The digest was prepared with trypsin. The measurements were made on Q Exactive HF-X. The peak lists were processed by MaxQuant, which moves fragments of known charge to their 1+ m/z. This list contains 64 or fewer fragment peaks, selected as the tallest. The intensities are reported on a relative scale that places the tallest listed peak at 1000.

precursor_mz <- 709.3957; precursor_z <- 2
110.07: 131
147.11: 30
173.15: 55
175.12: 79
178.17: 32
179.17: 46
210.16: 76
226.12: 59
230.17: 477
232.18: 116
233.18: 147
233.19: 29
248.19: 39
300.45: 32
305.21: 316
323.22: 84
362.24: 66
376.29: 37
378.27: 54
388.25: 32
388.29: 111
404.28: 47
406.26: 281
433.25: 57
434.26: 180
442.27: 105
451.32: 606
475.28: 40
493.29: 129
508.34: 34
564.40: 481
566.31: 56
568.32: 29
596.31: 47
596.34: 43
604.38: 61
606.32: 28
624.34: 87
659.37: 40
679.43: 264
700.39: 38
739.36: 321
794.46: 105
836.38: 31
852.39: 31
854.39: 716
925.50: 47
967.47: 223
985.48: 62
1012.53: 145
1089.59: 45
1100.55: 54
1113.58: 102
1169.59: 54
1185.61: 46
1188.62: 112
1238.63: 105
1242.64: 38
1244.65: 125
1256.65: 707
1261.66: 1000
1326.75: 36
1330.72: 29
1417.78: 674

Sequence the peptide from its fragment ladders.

Charge 2+ and m/z 709.3957 put the neutral mass of the precursor at 1416.777 Da.

y series, read from the C-terminus, beginning at water plus a proton (19.018):
y1 451.32: +432.30 = K(+304.21)
y2 564.40: +113.08 = L/I
y3 679.43: +115.03 = D
y4 794.46: +115.03 = D
y5 925.50: +131.04 = M
y6 1012.53: +87.03 = S
Delta mass, final y ion to intact peptide (MH+): 405.25 = T with the terminal +304.21

For the b series, read from the N-terminus and start from a proton (1.007):
b1 406.26: +405.25 = T with the terminal +304.21
b2 493.29: +87.03 = S
b3 624.34: +131.05 = M
b4 739.36: +115.02 = D
b5 854.39: +115.03 = D
b6 967.47: +113.08 = L/I
Difference between MH+ less water and the last b ion: 432.30 = K(+304.21)

For the matched peptide, [TMTpro]-TSMDDLK[TMTpro], the calculated mass is 1416.778 Da. The steps do not tell L from I, so the letters chosen there are not shown by the ladders.

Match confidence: 0.99
Interpreted peaks:
451.32	y1
564.40	y2
679.43	y3
794.46	y4
925.50	y5
1012.53	y6
406.26	b1
493.29	b2
624.34	b3
739.36	b4
854.39	b5
967.47	b6
475.28	b2-H2O
606.32	b3-H2O
836.38	b5-H2O
378.27	a1
596.34	a3
700.39	parent-H2O^2+
1417.78	parent
305.21	whole tag